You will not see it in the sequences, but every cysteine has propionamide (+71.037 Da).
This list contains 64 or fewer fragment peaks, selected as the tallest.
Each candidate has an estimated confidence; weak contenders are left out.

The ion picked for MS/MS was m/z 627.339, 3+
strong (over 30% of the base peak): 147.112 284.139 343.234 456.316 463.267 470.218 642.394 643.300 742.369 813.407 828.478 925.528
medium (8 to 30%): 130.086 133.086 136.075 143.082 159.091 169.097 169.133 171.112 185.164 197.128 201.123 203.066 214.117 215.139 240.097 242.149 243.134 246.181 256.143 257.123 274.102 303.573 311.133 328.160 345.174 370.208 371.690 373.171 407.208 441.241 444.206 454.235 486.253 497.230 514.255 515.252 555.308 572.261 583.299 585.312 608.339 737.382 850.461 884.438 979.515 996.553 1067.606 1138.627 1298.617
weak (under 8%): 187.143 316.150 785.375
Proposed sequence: SDIQQAVAAAPWWLPVK (confidence 99%)
Formula: C89H134N22O23; Bonds covered: 15 of 16; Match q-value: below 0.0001; From protein: Formylglycine-generating enzyme (SUMF1, Q0P5L5); Location: 168-184; Organism: Bos taurus
Identified fragments: 130.086 (y1-NH3), 143.082 (AA internal), 147.112 (y1), 159.091 (imm W), 169.097 (AP internal), 169.133 (PV-CO internal), 171.112 (AV internal), 197.128 (PV internal), 203.066 (b2), 214.117 (AAA internal), 242.149 (IQ internal), 246.181 (y2), 256.143 (PW-CO internal), 257.123 (QQ internal), 284.139 (PW internal), 316.150 (b3), 328.160 (QQA internal), 343.234 (y3), 370.208 (IQQ internal), 441.241 (IQQA internal), 444.206 (b4), 456.316 (y4), 463.267 (y7 2+), 470.218 (PWW internal), 572.261 (b5), 583.299 (PWWL internal), 642.394 (y5), 643.300 (b6), 742.369 (b7), 813.407 (b8), 828.478 (y6), 884.438 (b9), 925.528 (y7), 996.553 (y8), 1067.606 (y9), 1138.627 (y10)
Likely co-fragmented peptide: ASDVVLGFDELEGYLQK, 3+, precursor 628.32. Ions: 274.102 (b3), 373.171 (b4), 608.339 (y5), 737.382 (y6), 850.461 (y7), 1298.617 (y11)

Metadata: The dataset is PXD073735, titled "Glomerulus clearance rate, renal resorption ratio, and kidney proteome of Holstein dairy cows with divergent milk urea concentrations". Source species: Bos taurus. Recorded for this sample: strain: German Holstein; material: kidney cortex and medulla; medium: total mixed ration, 15% crude protein. Cleaved with trypsin. Acquisition instrument: Q Exactive HF.